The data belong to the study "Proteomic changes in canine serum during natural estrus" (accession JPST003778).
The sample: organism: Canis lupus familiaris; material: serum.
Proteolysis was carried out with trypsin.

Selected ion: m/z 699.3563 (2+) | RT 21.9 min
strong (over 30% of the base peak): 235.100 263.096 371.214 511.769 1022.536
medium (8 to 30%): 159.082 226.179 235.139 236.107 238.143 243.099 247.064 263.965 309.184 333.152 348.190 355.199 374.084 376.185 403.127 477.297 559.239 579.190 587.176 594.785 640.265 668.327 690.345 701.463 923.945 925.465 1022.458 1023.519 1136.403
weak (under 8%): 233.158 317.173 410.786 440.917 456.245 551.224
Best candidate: DFLPGSITFSWK
Assignment confidence: highly likely
Mods: none
Molecular formula: C68H96N14O18
Calculated monoisotopic mass: 1396.7027 Da
Mass error: -3.3 ppm
Share of listed intensity explained: 35%
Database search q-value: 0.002
Residues whose order the peaks leave open: D1-F2, G5-I7, T8-K12
Peaks accounted for: b2 = 263.096, a3 = 348.190, b3 = 376.185, int(PGSIT) = 456.245, y9++ = 511.769, y5 = 668.327, p-H2O++ = 690.345, y8 = 925.465, y9 = 1022.536